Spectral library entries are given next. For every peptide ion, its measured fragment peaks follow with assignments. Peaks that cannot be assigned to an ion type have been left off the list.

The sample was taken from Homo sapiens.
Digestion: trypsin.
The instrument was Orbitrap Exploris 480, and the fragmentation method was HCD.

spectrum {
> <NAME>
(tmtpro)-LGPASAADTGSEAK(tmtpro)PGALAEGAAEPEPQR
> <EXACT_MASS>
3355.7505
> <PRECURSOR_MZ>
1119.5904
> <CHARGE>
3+
155.081(5) <internal GP>
175.119(22) <y1>
226.118(13) <internal PQ>
227.103(4) <internal EP>
305.214(44) <tag ion>
383.203(24) <y3-NH3>
390.303(27) <a1>
400.230(59) <y3>
418.298(63) <b1>
475.319(32) <b2>
504.347(4) <internal AK(tmtpro)>
609.298(8) <y5-NH3>
615.414(7) <a4>
626.325(73) <y5>
643.409(16) <b4>
730.441(16) <b5>
755.368(8) <y6>
783.469(4) <b6-H2O>
801.478(13) <b6>
826.404(10) <y7>
872.514(9) <b7>
897.441(5) <y8>
933.016(27) <b14^2>
954.463(27) <y9>
987.542(22) <b8>
1083.506(9) <y10>
1088.594(7) <b9>
1154.544(14) <y11>
1185.619(6) <y21^2>
1267.626(10) <y12>
1338.666(5) <y13>
1361.686(7) <b12>
1395.683(10) <y14>
1432.730(8) <b13>
1475.721(5) <y15-NH3>
1492.737(100) <y15>
}
Est. probability: 99%